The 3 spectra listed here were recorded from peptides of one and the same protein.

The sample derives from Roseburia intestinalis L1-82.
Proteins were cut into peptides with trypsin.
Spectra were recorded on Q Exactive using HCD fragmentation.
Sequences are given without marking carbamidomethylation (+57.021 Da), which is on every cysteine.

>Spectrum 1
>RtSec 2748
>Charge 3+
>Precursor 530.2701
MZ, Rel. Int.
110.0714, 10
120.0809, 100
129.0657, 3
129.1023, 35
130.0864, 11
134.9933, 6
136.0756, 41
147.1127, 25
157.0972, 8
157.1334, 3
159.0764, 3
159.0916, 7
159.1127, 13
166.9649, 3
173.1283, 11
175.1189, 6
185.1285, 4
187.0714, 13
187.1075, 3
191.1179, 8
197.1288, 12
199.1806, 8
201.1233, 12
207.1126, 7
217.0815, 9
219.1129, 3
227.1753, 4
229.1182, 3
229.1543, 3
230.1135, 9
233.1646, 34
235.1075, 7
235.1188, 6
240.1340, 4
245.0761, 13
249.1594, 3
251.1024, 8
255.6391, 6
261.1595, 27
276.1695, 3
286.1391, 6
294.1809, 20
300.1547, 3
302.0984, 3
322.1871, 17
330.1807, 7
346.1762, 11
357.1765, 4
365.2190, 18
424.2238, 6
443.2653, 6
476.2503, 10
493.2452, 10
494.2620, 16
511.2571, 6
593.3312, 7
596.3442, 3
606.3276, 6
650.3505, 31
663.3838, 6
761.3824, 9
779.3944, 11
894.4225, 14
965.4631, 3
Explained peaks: 120.0809 Imm-F, 129.1023 y1-H2O, 130.0864 y1-NH3, 136.0756 Imm-Y, 147.1127 y1, 157.0972 internal GV, 157.1334 internal IA-CO, 159.0764 internal AD-CO, 173.1283 internal SI-CO, 185.1285 internal IA, 187.0714 internal AD, 191.1179 internal AF-CO, 201.1233 internal SI, 217.0815 internal DE-CO, 219.1129 internal AF, 229.1182 internal VE, 233.1646 a2, 245.0761 internal DE, 251.1024 internal YS, 261.1595 b2, 276.1695 y2-H2O, 286.1391 internal EGV, 294.1809 y2, 300.1547 internal IAD, 302.0984 internal DEG, 357.1765 internal GVEA, 365.2190 y3, 424.2238 b3, 476.2503 y4-H2O, 493.2452 b4-H2O, 494.2620 y4, 511.2571 b4, 593.3312 y5, 606.3276 b5-H2O, 650.3505 y6, 761.3824 y7-H2O, 779.3944 y7, 894.4225 y8, 965.4631 y9
Peptide call: FLYSIADEGVEAFK, probability 99%

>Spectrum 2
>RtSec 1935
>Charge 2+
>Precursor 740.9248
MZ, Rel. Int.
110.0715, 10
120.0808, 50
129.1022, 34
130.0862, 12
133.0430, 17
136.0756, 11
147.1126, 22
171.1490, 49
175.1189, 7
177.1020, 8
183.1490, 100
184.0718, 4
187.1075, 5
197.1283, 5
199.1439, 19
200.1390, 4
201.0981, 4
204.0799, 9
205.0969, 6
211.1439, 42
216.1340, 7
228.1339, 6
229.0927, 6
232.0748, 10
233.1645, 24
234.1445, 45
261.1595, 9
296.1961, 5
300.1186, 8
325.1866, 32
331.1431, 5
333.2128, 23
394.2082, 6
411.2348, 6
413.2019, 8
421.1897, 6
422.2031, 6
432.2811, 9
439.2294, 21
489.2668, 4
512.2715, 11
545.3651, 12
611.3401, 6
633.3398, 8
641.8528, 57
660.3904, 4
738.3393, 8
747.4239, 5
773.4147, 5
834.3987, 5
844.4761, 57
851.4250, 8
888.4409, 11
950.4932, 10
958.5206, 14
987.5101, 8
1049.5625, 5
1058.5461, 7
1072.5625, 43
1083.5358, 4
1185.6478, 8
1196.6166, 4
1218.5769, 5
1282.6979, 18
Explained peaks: 129.1022 y1-H2O, 130.0862 y1-NH3, 147.1126 y1, 171.1490 a2, 183.1490 internal PI-CO, 187.1075 internal VS, 197.1283 internal VP, 199.1439 b2, 200.1390 internal IN-CO, 201.0981 internal NN-CO, 211.1439 internal PI, 216.1340 y2-H2O, 228.1339 internal IN, 229.0927 internal NN, 234.1445 y2, 296.1961 b3, 300.1186 internal PSD, 325.1866 internal PIN, 333.2128 y3, 413.2019 internal PSDL, 432.2811 y4, 439.2294 internal PINN, 512.2715 internal PSDLV, 545.3651 y5, 611.3401 internal PSDLVV, 633.3398 y12-NH3^2+, 641.8528 y12^2+, 660.3904 y6, 747.4239 y7, 844.4761 y8, 958.5206 y9, 1049.5625 b10, 1072.5625 y10, 1185.6478 y11, 1282.6979 y12
Peptide call: VVPINNPSDLVVSK, probability 99%

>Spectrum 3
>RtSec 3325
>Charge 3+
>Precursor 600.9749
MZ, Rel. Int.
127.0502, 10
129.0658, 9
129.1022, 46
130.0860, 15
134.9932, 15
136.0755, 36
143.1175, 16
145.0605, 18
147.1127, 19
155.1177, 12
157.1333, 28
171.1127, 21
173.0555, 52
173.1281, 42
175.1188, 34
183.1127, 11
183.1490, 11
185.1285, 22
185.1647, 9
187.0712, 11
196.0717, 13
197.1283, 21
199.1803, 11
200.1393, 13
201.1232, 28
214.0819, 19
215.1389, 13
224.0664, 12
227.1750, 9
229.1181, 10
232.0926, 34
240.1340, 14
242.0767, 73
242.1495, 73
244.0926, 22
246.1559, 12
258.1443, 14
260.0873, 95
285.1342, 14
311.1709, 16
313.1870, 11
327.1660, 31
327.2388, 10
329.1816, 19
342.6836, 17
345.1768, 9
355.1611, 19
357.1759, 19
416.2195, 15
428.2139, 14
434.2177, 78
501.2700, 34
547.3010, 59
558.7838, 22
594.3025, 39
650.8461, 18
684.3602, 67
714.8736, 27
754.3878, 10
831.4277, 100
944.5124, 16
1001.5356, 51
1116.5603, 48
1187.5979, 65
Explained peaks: 129.0658 internal GA, 143.1175 internal IG-CO, 145.0605 a2, 157.1333 internal AI-CO, 171.1127 internal IG, 173.0555 b2, 173.1281 internal SI-CO, 175.1188 y1, 183.1127 internal SI-H2O, 185.1285 internal AI, 187.0712 internal AD, 201.1232 internal SI, 232.0926 a3, 240.1340 internal GSI-H2O, 242.0767 b3-H2O, 242.1495 internal IGA, 244.0926 internal ADG, 246.1559 y2, 258.1443 internal GSI, 260.0873 b3, 285.1342 internal FH, 313.1870 internal GAIA, 329.1816 internal SIGA, 342.6836 y6^2+, 355.1611 b4-H2O, 357.1759 internal IADG, 416.2195 y7^2+, 434.2177 y4, 501.2700 y9^2+, 547.3010 y5, 558.7838 y10^2+, 594.3025 y11^2+, 650.8461 y12^2+, 684.3602 y6, 714.8736 y14^2+, 831.4277 y7, 944.5124 y8, 1001.5356 y9, 1116.5603 y10, 1187.5979 y11
Peptide call: DGSIGAIADGIFHIGMAR, probability 99%

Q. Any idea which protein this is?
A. 6-phosphogluconolactonase (pgl_2, C7GD36).

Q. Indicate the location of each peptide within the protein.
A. VVPINNPSDLVVSK (38-51), FLYSIADEGVEAFK (55-68), DGSIGAIADGIFHIGMAR (118-135).

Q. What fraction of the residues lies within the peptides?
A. Sequence coverage: 46/352 residues, 13%.